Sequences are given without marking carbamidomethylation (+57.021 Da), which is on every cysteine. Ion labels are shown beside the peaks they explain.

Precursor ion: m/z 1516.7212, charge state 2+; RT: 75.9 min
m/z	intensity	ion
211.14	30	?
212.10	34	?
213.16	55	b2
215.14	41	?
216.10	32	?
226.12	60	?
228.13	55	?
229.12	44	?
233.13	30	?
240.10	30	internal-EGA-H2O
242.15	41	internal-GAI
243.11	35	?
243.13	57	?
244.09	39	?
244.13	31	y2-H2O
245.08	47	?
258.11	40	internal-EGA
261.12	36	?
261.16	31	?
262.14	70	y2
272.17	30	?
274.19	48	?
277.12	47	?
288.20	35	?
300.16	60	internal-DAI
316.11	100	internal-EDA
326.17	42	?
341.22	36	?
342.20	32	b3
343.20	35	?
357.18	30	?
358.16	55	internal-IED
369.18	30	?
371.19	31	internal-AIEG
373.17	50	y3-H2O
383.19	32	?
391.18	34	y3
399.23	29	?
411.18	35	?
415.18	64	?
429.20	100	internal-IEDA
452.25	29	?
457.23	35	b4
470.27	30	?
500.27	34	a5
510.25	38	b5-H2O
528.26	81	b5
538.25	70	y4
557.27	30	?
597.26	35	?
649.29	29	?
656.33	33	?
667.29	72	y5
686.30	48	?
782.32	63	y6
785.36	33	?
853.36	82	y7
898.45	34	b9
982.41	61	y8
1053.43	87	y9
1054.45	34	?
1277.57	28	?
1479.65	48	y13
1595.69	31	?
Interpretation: VIEDAIEGAIQWLDANQLAEADEFEDK (0.99)
PTMs: none
Monoisotopic mass: 3031.4298 Da
Mass error: -0.7 ppm
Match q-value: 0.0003
Precursor neutral mass: 3031.428 Da
Order not shown by the fragments: V1-I2, I6-A9, I10-D14, A15-L18, D26-K27

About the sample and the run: Enzyme: trypsin. Fragmentation was done with HCD.